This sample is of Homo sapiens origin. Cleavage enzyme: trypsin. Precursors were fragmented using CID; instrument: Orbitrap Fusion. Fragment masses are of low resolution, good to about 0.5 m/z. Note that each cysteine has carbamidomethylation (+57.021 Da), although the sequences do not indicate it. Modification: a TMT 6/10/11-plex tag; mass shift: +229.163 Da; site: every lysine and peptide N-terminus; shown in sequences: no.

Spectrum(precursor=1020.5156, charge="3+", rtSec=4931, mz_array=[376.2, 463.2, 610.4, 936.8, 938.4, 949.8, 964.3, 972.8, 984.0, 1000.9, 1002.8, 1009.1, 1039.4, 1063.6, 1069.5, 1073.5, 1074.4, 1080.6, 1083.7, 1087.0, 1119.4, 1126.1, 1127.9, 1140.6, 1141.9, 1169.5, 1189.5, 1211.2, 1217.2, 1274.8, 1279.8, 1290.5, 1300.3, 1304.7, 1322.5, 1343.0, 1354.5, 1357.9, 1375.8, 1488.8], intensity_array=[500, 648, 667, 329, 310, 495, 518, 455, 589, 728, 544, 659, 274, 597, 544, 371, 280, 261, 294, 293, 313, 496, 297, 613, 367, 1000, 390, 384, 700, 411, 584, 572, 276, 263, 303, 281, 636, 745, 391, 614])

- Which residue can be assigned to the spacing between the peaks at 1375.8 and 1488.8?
  A residue mass of 113.1, that of leucine or isoleucine (L/I), matches the observed gap of 113.0.

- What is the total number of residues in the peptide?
  It contains 23 residues.

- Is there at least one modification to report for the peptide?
  No, none to report.

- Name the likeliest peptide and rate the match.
  1. DLLSDWLDSTLGCDVTDNSIFSK	99%

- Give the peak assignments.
  y1 = 376.2, y2 = 463.2, y3 = 610.4, y15(2+) = 936.8, y7 = 1039.4, y8 = 1140.6, b19(2+) or b8-H2O = 1169.5, b9 = 1274.8, b22(2+) = 1343.0, y10 = 1354.5, b10 = 1375.8, b11 = 1488.8

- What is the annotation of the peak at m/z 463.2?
  The signal at m/z 463.2 is annotated y2: the last 2 residues (SK), charge 1+.

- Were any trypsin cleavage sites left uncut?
  None present.